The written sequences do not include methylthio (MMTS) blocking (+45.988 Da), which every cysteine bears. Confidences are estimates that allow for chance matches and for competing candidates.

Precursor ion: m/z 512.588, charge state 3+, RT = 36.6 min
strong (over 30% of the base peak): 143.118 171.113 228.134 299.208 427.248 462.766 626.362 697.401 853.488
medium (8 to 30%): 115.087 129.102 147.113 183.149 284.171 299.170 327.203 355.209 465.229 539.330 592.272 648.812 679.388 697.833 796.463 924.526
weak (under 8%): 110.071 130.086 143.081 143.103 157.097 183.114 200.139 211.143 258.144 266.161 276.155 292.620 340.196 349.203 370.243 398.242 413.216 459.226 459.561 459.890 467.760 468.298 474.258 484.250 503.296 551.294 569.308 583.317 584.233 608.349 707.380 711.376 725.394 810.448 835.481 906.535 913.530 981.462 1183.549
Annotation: 147.113 = y1 +K, 276.155 = y2 +E, 413.216 = y3 +H, 484.250 = y4 +A, 583.317 = y5 +V, 711.376 = y6 +Q, 810.448 = y7 +V, 474.258 = y8^2 +H, 1183.549 = y10 +SC, 592.272 = y10^2, 648.812 = y11^2 +I, 465.229 = y12^3 +P, 143.081 = b2 +AA, 129.102 = y1-H2O, 130.086 = y1-NH3, 258.144 = y2-H2O, 115.087 = a2, 110.071 = immonium H
Sequences that fit:
1) AAPISCHVQVAHEK (0.90)
Modifications: only the fixed ones
Formula: C65H106N20O19S2
Monoisotopic mass: 1534.7385 Da
Explained intensity: 17%
Cleavages seen: 11 of 13
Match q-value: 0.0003
Protein match: Glucokinase regulatory protein (Gckr, Q07071)
Protein positions: 554-567
Protein's organism: Rattus norvegicus
Measured neutral mass: 1534.742 Da
Order taken from the database: S5-C6

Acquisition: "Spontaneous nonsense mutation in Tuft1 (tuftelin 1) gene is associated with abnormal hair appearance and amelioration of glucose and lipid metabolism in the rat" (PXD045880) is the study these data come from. Organism of origin: Rattus norvegicus. Conditions of this sample: strain: BXH6 recombinant inbred; material: liver; genotype: wild type. Protease: trypsin. Instrument and fragmentation method: Orbitrap Exploris 480, HCD.